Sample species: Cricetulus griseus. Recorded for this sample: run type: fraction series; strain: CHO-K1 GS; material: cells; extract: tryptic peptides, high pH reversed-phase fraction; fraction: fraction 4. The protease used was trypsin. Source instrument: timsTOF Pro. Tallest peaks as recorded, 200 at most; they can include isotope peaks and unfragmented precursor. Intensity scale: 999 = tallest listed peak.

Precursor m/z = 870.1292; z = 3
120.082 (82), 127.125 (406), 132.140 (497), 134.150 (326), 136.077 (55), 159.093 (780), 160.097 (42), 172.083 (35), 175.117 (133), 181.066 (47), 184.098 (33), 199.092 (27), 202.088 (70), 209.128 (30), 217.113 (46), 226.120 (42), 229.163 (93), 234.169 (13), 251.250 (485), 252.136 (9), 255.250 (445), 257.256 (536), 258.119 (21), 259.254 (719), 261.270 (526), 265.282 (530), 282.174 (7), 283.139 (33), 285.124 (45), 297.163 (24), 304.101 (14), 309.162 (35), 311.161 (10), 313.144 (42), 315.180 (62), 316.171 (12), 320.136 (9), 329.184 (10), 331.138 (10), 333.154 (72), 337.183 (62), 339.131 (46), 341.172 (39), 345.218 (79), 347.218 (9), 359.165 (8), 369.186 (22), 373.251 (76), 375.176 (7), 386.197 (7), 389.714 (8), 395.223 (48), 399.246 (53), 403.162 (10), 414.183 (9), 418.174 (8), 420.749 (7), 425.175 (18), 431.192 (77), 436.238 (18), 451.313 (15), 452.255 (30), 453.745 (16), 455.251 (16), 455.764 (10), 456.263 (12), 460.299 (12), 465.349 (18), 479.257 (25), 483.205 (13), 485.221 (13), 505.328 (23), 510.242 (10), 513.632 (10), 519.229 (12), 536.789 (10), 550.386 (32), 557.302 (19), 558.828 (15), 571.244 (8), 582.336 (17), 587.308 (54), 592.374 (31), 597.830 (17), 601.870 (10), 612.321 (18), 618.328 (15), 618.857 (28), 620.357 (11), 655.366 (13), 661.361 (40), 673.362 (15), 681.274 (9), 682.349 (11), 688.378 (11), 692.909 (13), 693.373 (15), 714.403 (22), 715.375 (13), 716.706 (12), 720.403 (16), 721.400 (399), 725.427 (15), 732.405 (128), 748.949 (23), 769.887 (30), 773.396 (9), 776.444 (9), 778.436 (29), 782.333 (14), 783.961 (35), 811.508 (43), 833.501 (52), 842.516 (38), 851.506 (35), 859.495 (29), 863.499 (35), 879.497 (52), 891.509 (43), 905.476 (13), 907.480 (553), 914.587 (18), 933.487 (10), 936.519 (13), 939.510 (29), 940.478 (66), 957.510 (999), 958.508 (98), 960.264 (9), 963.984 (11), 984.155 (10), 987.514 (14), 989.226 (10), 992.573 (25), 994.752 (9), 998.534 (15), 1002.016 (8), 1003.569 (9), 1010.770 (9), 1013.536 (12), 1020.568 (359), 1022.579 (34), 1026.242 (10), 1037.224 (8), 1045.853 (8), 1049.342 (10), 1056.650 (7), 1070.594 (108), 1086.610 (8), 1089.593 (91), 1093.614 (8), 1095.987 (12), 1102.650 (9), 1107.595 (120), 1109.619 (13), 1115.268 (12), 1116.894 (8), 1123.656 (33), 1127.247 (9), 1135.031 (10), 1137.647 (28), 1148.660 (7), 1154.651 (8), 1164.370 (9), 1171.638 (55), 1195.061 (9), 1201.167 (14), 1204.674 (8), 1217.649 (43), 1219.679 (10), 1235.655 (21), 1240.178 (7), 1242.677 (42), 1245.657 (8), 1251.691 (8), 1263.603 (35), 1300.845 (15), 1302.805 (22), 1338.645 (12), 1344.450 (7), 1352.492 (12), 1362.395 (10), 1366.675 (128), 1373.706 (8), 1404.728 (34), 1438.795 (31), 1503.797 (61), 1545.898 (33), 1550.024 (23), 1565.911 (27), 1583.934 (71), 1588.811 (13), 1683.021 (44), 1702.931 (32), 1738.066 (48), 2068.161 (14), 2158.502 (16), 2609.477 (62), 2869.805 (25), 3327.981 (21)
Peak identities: 175.12: y_1 +R, 661.36: y_6, 732.41: y_7 +A, 957.51: y_9 +PQ, 479.26: y_9^2, 1070.59: y_10 +L, 1171.64: y_11 +T, 1242.68: y_12 +A, 1373.71: y_13 +M, 1588.81: y_15 +SQ, 505.33: b_2 +[TMTpro]-TV, 721.40: b_4 +SE, 907.48: b_5 +W, 1020.57: b_6 +I, 1107.60: b_7 +S, 1235.66: b_8 +Q, 557.30: y_5-NH3, 715.38: y_7-NH3, 940.48: y_9-NH3, 1089.59: b_7-H2O, 1217.65: b_8-H2O, 992.57: a_6, 226.12: PQ internal, 403.16: SEW internal, 418.17: SQMA internal, 159.09: immonium W, 127.13: reporter, 132.14: reporter, 134.15: reporter, 160.10: immonium W 13C, 958.51: y_9 13C
Peptide candidates:
1. [TMTpro]-TVSEWISQMATLPQASNLATR | 99%
Mods: a TMTpro tag on the N-terminus; Explained intensity: 43%; Bond coverage: 13 of 20; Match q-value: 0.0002; Precursor neutral mass: 2607.366 Da; Residues whose order the peaks leave open: T1-V2, S3-E4, P13-Q14, S16-T20